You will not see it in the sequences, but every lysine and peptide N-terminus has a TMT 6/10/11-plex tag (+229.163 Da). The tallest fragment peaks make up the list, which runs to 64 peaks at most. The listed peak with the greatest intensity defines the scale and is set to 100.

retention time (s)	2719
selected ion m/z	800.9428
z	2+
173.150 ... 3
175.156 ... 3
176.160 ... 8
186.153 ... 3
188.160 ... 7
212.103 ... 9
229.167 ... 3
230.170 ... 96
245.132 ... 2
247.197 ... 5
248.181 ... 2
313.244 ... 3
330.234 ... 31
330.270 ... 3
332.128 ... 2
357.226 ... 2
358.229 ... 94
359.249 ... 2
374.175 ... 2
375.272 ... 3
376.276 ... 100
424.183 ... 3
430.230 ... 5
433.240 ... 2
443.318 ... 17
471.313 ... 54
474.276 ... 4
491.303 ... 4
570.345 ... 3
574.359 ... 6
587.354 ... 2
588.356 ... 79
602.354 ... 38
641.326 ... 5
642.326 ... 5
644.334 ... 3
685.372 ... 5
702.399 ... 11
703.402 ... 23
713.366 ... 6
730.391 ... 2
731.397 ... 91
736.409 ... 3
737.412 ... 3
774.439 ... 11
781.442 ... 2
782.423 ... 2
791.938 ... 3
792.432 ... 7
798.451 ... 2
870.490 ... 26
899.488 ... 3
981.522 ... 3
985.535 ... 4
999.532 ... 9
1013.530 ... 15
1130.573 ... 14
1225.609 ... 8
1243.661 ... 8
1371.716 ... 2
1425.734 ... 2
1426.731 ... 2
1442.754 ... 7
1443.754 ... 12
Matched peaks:
376.276 y1 +K
491.303 y2 +D
588.356 y3 +P
702.399 y4 +N
870.490 y6 +AP
999.532 y7 +E
1130.573 y8 +M
1243.661 y9 +I
358.229 b1 +Q
471.313 b2 +I
602.354 b3 +M
731.397 b4 +E
899.488 b6 +AP
1013.530 b7 +N
1225.609 b9 +PD
359.249 y1-NH3
474.276 y2-NH3
570.345 y3-H2O
685.372 y4-NH3
781.442 y5-H2O
782.423 y5-NH3
981.522 y7-H2O
330.234 a1
443.318 a2
574.359 a3
703.402 a4
985.535 a7
791.938 parent-H2O++
792.432 parent-NH3++
212.103 internal PN
245.132 internal IM
332.128 internal MEA
374.175 internal IME
424.183 internal PNPD
230.170 tag ion
ID: QIMEAPNPDK - 99%
Modifications: only the fixed ones
Elemental formula: C64[13C]8H119N15[15N]2O21S
Precursor error: +0.9 ppm
Cleavages seen: 8 of 9
Residues the ladder does not order: A5-P6

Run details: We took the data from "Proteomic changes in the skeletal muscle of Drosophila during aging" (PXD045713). organism=Drosophila melanogaster. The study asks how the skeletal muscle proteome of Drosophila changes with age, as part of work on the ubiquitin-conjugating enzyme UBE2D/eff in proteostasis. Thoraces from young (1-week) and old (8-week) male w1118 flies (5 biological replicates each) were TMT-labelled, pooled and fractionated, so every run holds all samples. Sample conditions: run type: fraction series; strain: w1118; material: thorax (skeletal muscle), male; mixed conditions: age 1 week and 8 weeks; fraction: 14. The sample was digested using trypsin. Spectra were recorded on Orbitrap Fusion using HCD fragmentation.